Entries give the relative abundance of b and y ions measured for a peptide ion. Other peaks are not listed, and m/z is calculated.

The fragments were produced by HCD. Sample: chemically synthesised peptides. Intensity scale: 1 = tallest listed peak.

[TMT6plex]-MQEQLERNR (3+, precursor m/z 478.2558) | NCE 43
175.119=0.88[y1] 223.135=0.16[y3 2+] 287.656=0.05[y4 2+] 289.162=0.25[y2] 344.198=0.05[y5 2+]
361.211=1.00[b1] 408.228=0.24[y6 2+] 472.749=0.07[y7 2+] 489.269=0.84[b2] 536.778=0.15[y8 2+]
572.803=0.05[b7 2+] 574.306=0.06[y4] 618.312=0.62[b3] 629.824=0.14[b8 2+] 687.390=0.04[y5]
746.370=0.25[b4] 815.448=0.04[y6] 859.455=0.05[b5]

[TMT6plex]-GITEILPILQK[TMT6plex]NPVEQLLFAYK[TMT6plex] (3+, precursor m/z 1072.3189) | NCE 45
287.192=0.28[b1] 376.276=0.23[y1] 400.276=0.20[b2] 501.323=0.19[b3] 539.339=0.19[y2]
610.376=0.15[y3] 630.366=1.00[b4] 743.450=0.54[b5] 757.445=0.13[y4] 833.039=0.03[b11 2+]
856.534=0.39[b6] 870.529=0.08[y5] 890.061=0.05[b12 2+] 938.587=0.01[b13 2+] 953.587=0.04[b7]
954.572=0.01[y12 2+] 983.613=0.04[y6] 988.121=0.01[b14 2+] 1052.643=0.02[b15 2+] 1066.671=0.06[b8]
1111.671=0.02[y7] 1179.755=0.02[b9] 1240.714=0.02[y8] 1307.814=0.01[b10] 1436.835=0.02[y10]

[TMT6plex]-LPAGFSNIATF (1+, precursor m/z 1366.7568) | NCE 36
267.134=0.02[y2] 343.254=1.00[b1] 440.307=0.14[b2] 511.344=0.21[b3] 568.366=0.29[b4]
715.434=0.20[b5] 802.466=0.16[b6] 916.509=0.48[b7] 1024.510=0.02[y10] 1029.593=0.10[b8]
1100.630=0.06[b9] 1201.678=0.01[b10]

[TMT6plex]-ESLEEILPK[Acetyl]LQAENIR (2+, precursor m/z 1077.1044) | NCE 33
175.119=0.29[y1] 288.203=0.07[y2] 359.213=0.56[b1] 402.246=0.25[y3] 446.245=0.37[b2]
555.817=0.03[y9 2+] 559.329=0.32[b3] 602.326=0.12[y5] 688.371=0.45[b4] 730.384=0.13[y6]
811.964=0.02[b12 2+] 817.414=0.77[b5] 843.468=0.10[y7] 930.498=0.75[b6] 1013.574=0.04[y8]
1043.582=0.93[b7] 1110.627=1.00[y9] 1223.711=0.33[y10] 1310.740=0.05[b9] 1336.795=0.12[y11]
1423.825=0.03[b10] 1465.837=0.10[y12] 1594.880=0.05[y13] 1707.964=0.02[y14] 1794.996=0.02[y15]